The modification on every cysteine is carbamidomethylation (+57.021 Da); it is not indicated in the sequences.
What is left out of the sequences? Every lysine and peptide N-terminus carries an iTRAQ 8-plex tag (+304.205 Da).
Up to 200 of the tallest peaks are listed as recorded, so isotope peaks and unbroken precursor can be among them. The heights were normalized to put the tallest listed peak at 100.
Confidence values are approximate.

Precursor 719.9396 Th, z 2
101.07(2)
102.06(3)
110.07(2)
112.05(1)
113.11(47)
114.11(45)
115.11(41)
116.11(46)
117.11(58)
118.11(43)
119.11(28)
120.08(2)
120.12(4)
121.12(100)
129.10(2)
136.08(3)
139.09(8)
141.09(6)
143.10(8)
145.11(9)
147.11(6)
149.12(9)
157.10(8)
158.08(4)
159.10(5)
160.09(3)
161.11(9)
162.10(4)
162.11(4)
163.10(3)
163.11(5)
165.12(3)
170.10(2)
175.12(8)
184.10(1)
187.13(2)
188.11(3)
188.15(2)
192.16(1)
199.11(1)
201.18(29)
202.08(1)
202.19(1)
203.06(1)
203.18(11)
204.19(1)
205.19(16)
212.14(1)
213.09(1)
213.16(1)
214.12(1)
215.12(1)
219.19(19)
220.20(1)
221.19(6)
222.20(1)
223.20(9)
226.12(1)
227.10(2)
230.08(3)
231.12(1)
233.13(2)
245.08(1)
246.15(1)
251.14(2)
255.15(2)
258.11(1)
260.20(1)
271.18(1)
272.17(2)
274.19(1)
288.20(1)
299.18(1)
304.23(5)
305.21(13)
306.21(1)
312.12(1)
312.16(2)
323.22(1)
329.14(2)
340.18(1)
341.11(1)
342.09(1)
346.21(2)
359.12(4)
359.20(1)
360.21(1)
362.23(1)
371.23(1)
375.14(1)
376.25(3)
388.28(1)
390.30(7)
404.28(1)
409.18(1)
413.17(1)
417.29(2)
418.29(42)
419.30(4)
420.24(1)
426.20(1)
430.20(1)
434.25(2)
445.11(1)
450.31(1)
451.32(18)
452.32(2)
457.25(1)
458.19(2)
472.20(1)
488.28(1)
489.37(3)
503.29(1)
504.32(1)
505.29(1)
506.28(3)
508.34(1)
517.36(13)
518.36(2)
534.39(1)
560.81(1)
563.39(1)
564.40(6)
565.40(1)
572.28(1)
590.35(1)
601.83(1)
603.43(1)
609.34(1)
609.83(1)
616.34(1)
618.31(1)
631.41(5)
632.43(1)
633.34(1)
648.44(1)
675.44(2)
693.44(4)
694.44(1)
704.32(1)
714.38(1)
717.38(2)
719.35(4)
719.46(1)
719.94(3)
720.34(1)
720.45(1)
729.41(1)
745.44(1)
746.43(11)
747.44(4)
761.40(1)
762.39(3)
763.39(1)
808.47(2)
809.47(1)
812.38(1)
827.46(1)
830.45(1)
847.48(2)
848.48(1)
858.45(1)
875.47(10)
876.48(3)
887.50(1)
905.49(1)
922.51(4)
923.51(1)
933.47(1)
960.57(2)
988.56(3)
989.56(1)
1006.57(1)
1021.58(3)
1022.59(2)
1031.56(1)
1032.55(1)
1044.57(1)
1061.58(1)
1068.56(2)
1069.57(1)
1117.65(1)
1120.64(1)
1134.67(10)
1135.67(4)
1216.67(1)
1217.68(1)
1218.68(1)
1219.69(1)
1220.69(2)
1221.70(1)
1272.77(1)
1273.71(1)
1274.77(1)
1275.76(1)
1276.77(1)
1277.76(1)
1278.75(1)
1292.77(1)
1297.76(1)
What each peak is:
102.06	Imm-E
113.11	reporter ion
114.11	reporter ion
115.11	reporter ion
116.11	reporter ion
117.11	reporter ion
118.11	reporter ion
119.11	reporter ion
120.12	reporter ion
121.12	reporter ion
305.21	tag ion
306.21	tag ion isotope
329.14	internal VND
359.12	internal NDE
390.30	a1
418.29	b1
419.30	b1 isotope
451.32	y1
452.32	y1 isotope
458.19	internal VNDE
472.20	internal NDEL
489.37	a2
517.36	b2
518.36	b2 isotope
564.40	y2
631.41	b3
675.44	y3-H2O
693.44	y3
694.44	y3 isotope
719.94	precursor++
729.41	b4-NH3
746.43	b4
747.44	b4 isotope
808.47	y4
809.47	y4 isotope
847.48	a5
848.48	a5 isotope
858.45	b5-NH3
875.47	b5
876.48	b5 isotope
905.49	y5-NH3
922.51	y5
923.51	y5 isotope
988.56	b6
989.56	b6 isotope
1021.58	y6
1022.59	y6 isotope
Possible sequences:
* LVNDELK | secure
Modified residues: only the fixed ones; Chemical formula: C50[13C]14H111N15[15N]2O19; Calculated monoisotopic mass: 1437.8653 Da; Protein: ATP-dependent clp protease ATP-binding subunit (clpC, A0A6B9XNB8); Position in protein: 726-732; Species: Phaeodactylum tricornutum; Residues whose order the peaks leave open: none

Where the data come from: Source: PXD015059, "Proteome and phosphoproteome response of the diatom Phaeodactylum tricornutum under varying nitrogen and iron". Organism: Phaeodactylum tricornutum. Protease used: trypsin. MS used: LTQ Orbitrap Velos.